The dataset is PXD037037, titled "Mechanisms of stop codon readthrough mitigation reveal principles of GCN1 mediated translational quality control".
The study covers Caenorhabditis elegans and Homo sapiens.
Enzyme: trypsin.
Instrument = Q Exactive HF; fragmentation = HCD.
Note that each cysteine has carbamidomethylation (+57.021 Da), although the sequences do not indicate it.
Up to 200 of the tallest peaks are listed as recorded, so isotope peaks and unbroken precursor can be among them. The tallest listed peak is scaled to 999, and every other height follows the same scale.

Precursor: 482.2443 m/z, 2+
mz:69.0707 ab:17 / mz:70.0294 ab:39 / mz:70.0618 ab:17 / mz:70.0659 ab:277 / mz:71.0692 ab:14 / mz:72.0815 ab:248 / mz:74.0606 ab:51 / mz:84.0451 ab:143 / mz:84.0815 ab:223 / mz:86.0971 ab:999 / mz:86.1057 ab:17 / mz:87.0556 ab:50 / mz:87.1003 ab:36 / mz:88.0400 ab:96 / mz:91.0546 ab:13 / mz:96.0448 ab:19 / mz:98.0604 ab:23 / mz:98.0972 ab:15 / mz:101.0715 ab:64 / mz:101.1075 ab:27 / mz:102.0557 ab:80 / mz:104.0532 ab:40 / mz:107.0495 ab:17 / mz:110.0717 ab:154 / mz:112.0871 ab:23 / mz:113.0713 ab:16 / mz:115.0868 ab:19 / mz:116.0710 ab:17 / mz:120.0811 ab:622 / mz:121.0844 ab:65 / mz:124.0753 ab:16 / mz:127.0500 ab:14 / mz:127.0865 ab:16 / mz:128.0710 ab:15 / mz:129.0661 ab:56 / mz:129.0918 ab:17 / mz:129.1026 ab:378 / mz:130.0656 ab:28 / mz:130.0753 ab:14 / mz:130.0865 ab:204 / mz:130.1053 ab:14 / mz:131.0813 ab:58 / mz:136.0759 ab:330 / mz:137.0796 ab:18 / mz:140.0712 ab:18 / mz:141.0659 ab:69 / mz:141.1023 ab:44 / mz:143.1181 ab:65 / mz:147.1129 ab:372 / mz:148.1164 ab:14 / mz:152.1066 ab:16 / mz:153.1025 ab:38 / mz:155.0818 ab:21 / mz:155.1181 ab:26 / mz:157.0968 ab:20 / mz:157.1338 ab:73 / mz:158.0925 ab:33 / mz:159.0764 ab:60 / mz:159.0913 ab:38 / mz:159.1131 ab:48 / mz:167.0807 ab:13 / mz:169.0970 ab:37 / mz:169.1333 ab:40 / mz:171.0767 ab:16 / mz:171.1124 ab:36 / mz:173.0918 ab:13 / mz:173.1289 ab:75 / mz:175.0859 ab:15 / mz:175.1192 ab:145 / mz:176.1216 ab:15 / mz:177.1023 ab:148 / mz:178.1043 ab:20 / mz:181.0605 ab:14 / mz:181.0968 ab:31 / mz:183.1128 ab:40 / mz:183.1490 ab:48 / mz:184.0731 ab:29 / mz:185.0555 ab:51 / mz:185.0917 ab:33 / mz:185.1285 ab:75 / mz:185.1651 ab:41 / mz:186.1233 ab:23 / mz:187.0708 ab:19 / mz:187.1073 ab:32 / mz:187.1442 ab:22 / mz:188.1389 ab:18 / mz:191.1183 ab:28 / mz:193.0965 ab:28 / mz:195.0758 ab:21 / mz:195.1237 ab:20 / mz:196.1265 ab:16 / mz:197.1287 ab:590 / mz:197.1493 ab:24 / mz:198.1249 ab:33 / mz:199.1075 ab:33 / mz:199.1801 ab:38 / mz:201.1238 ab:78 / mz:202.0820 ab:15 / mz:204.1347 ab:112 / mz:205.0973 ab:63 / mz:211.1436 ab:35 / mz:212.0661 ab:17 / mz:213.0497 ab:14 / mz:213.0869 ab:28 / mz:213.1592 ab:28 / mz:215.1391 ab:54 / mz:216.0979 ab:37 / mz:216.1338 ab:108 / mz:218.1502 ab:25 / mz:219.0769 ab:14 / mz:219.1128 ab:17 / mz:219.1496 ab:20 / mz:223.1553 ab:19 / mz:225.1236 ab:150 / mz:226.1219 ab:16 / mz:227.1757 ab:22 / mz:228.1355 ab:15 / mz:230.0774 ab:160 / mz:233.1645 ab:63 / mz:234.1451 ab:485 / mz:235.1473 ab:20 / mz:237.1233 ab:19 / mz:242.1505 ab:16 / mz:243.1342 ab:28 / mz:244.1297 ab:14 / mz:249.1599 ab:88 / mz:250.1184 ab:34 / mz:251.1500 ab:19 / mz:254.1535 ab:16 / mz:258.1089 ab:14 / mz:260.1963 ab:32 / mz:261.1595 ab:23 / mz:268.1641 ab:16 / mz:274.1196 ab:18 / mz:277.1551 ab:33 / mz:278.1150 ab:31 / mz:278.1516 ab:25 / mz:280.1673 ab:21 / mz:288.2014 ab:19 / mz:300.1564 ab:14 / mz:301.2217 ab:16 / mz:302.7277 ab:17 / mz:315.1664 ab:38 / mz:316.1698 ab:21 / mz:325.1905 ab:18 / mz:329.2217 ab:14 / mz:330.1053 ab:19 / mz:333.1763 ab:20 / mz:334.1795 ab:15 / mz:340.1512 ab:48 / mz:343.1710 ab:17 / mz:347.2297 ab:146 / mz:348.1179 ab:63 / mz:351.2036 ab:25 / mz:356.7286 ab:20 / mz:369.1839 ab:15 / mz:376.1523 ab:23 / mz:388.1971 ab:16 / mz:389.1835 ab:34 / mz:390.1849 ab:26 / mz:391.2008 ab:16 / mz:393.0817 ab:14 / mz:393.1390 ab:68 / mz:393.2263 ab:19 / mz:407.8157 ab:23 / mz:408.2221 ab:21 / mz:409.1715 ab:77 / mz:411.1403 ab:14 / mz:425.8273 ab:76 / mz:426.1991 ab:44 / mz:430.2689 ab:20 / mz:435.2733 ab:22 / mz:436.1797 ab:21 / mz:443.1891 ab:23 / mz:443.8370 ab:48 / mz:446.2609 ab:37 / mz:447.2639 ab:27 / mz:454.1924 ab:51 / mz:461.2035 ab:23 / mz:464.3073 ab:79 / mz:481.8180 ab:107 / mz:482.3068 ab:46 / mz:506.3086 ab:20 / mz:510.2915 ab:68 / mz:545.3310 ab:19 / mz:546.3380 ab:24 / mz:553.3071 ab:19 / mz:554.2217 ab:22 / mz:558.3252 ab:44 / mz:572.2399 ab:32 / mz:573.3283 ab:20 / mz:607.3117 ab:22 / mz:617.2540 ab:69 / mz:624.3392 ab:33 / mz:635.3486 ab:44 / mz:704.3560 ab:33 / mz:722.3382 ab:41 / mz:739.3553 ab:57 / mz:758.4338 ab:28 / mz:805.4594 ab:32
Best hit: (-17.03)-QLDNYLSK
ID confidence: almost certain
Runners-up: n/a
Mods: cyclisation to pyroglutamate on the N-terminus
Calculated mass: 962.4709 Da
Share of listed intensity explained: 48%
Backbone bonds with an ion: 6 of 7
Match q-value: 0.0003
Order not fixed by the main ion series: Q1-L2
Peaks accounted for: [(84.0451, "a1"), (84.0815, "K-NH3 immonium"), (86.0971, "L/I immonium"), (87.0556, "N immonium"), (87.1003, "L/I immonium 13C"), (88.0400, "D immonium"), (101.0715, "Q immonium"), (101.1075, "K immonium"), (129.1026, "y1-H2O"), (130.0865, "y1-NH3"), (136.0759, "Y immonium"), (137.0796, "Y immonium 13C"), (147.1129, "y1"), (148.1164, "y1 13C"), (173.1289, "LS-CO internal"), (183.1128, "LS-H2O internal"), (197.1287, "a2"), (201.1238, "LS internal"), (202.0820, "DN-CO internal"), (216.1338, "y2-H2O"), (225.1236, "b2"), (230.0774, "DN internal"), (234.1451, "y2"), (235.1473, "y2 13C"), (249.1599, "YL-CO internal"), (250.1184, "NY-CO internal"), (277.1551, "YL internal"), (278.1150, "NY internal"), (329.2217, "y3-H2O"), (340.1512, "b3"), (347.2297, "y3"), (391.2008, "NYL internal"), (393.1390, "DNY internal"), (426.1991, "a4"), (436.1797, "b4-H2O"), (454.1924, "b4"), (510.2915, "y4"), (607.3117, "y5-NH3"), (617.2540, "b5"), (624.3392, "y5"), (722.3382, "y6-NH3"), (739.3553, "y6")]